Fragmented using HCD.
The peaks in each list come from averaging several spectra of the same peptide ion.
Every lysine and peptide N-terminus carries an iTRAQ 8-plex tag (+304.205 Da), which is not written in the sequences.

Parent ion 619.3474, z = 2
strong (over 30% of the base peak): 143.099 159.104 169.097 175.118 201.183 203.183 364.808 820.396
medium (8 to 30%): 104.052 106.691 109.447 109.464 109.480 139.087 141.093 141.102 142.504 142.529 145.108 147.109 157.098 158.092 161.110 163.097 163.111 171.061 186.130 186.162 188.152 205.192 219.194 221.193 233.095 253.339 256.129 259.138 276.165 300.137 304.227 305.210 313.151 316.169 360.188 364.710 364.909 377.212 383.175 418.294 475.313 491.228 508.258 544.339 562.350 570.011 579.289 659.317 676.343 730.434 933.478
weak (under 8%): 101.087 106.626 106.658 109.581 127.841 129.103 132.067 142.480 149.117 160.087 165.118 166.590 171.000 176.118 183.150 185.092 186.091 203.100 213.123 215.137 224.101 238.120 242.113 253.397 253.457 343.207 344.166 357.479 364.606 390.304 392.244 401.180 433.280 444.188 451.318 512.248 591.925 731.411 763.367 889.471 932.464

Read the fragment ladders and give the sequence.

Precursor at m/z 619.3474 and 2+, hence neutral mass 1236.680 Da.

y ladder (C-terminus first), start = water + proton (19.018):
y1 175.118: +156.100 = R
y2 276.165: +101.047 = T
y3 377.212: +101.047 = T
y4 508.258: +131.046 = M
y5 579.289: +71.031 = A
y6 676.343: +97.054 = P
y7 763.367: +87.024 = S
y8 820.396: +57.029 = G
Whole peptide (MH+) minus the last y ion: 417.29 = L/I with the terminal +304.21

Start at 1.007 (a proton) and follow the b series from the N-terminus:
b1 418.294: +417.287 = L/I with the terminal +304.21
b2 475.313: +57.019 = G
b3 562.350: +87.037 = S
b5 730.434: +168.084 = a gap that may be A + P (this step gives no order)

The matched peptide reads IGSPAMTTR and has a calculated mass of 1236.680 Da. Note that the steps do not separate L from I.

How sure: very strong
Marked peaks: 175.12 -> y_1, 820.40 -> y_8, 676.34 -> y_6, 158.09 -> y_1-NH3, 418.29 -> b_1, 579.29 -> y_5, 313.15 -> internal GSPA, 300.14 -> internal PAM, 259.14 -> y_2-NH3, 562.35 -> b_3, 276.17 -> y_2, 305.21 -> whole tag, 104.05 -> immonium M, 360.19 -> y_3-NH3, 508.26 -> y_4, 256.13 -> internal SPA, 475.31 -> b_2, 730.43 -> b_5, 659.32 -> y_6-NH3, 377.21 -> y_3, 544.34 -> b_3-H2O, 491.23 -> y_4-NH3, 176.12 -> y_1+i, 390.30 -> a_1, 224.10 -> internal GSP-H2O, 763.37 -> y_7, 401.18 -> internal PAMT, 238.12 -> internal SPA-H2O, 242.11 -> internal GSP